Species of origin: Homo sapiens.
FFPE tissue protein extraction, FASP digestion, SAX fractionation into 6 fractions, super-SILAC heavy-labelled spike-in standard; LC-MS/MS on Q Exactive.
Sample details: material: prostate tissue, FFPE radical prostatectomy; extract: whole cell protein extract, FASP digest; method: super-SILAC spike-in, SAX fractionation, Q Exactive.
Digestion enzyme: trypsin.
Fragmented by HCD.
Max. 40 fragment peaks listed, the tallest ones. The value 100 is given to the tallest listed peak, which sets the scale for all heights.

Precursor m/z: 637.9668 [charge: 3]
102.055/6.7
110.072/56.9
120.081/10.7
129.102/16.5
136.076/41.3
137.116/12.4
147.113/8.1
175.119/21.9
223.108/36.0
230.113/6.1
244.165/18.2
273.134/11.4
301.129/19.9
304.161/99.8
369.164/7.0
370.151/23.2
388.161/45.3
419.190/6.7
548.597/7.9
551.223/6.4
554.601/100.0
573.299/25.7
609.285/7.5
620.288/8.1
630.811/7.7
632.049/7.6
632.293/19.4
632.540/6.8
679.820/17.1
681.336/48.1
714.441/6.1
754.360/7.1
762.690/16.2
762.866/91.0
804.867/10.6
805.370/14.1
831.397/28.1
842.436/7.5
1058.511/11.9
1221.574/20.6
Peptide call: SYHYTDSLLQREN[+0.9840]ER
Certainty: 0.98
Other possibilities: -
Mods: deamidation on N13
Molecular formula: C81H122N24O30
Explained intensity: 79%
Bonds covered: 8 of 14
Organism: Homo sapiens
Residues the ladder does not order: S1-Y2, S7-E12
Fragment assignments: 102.055 immonium E | 110.072 immonium H | 136.076 immonium Y | 175.119 y1 | 223.108 a2 | 273.134 internal-YH-28 | 301.129 internal-YH | 304.161 y2 | 370.151 b3-18 | 388.161 b3 | 419.190 y3 | 551.223 b4 | 554.601 y13^3 | 573.299 y9^2 | 630.811 y10^2 | 632.293 precursor-17^3 | 681.336 y11^2 | 754.360 y12-17^2 | 762.866 y12^2 | 804.867 b13^2 | 805.370 b13^2 M+1 | 831.397 y13^2